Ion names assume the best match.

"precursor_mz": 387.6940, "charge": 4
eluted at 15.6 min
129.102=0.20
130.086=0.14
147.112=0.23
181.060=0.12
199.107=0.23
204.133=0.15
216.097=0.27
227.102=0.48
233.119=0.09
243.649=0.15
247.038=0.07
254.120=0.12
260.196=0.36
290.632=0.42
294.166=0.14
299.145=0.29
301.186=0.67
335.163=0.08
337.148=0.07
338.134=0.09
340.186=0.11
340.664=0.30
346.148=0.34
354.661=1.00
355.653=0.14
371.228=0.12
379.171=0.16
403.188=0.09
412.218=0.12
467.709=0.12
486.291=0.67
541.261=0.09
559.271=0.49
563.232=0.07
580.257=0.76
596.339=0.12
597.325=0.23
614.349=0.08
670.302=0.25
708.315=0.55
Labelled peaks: y(1) +K (147.11), y(2) +L (260.20), y(4) +PE (486.29), y(4)²⁺ (243.65), y(5) +Q (614.35), b(2) +RH (294.17), b(4)²⁺ +NG (233.12), b(5) +D (580.26), b(5)²⁺ (290.63), b(6) +Q (708.32), b(6)²⁺ (354.66), b(7)²⁺ +P (403.19), b(8)²⁺ +E (467.71), y(1)-H2O (129.10), y(1)-NH3 (130.09), y(3)-H2O (371.23), y(5)-H2O (596.34), y(5)-NH3 (597.33), b(5)-NH3 (563.23), b(6)-NH3²⁺ (346.15), internal PE-CO (199.11), internal PE (227.10), internal PEL (340.19)
Possible identities:
1. RHNGDQPEQPELK - confident, 99%
Mods: none; Molecular formula: C64H102N22O23; Error: -1.2 ppm; Share of listed intensity explained: 66%; Cleavages seen: 9 of 12; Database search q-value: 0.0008; Species: Homo sapiens; Order not fixed by the main ion series: R1-H2, N3-G4, P10-E11

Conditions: The specimen is from Homo sapiens. Experimental condition: material: immunoprecipitated FOXK2 protein; extract: FOXK2 immunoprecipitation, S-Trap digest. Proteolysis was carried out with trypsin. Peptides were fragmented with HCD and the spectra were recorded on Orbitrap Fusion Lumos.